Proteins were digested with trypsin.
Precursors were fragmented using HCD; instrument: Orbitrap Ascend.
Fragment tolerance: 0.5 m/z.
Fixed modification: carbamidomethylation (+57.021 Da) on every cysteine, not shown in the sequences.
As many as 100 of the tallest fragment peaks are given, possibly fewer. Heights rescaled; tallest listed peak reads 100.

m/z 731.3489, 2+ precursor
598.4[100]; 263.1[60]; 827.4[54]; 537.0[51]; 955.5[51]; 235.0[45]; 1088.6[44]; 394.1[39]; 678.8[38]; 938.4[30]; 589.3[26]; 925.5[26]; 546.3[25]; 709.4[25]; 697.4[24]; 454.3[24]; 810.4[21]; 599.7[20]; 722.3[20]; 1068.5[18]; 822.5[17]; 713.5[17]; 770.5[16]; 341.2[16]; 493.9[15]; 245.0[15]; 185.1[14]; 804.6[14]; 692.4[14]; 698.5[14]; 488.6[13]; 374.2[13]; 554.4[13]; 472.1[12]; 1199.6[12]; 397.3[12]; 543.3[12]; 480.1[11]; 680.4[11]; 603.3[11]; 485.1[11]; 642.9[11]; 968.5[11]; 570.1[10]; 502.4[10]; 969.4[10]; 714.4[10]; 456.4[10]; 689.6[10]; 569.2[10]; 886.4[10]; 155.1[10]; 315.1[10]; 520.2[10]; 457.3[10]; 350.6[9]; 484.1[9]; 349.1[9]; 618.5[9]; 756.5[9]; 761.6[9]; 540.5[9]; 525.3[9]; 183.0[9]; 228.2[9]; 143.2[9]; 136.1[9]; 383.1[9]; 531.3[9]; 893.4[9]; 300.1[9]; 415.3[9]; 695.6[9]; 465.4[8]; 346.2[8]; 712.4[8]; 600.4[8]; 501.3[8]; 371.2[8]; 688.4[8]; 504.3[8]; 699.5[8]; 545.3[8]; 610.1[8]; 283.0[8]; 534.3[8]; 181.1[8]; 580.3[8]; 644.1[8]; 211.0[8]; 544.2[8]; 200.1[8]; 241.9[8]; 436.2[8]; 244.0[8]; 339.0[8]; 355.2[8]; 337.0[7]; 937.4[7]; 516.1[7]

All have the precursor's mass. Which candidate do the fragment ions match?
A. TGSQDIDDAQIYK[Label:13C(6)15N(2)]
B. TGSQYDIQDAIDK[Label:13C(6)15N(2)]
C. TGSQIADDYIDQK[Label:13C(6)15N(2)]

B, TGSQYDIQDAIDK[Label:13C(6)15N(2)].

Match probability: 99%
Fragment annotation:
1088.6 → y9
925.5 → y8
697.4 → y6
454.3 → y4
810.4 → y7
722.3 → precursor-H2O^2
698.5 → y6 iso1
374.2 → b4
1199.6 → y10-NH3
569.2 → y5
155.1 → y1
520.2 → b5-NH3
228.2 → b3-H2O
136.1 → Imm-Y
893.4 → b8
346.2 → a4
436.2 → y4-H2O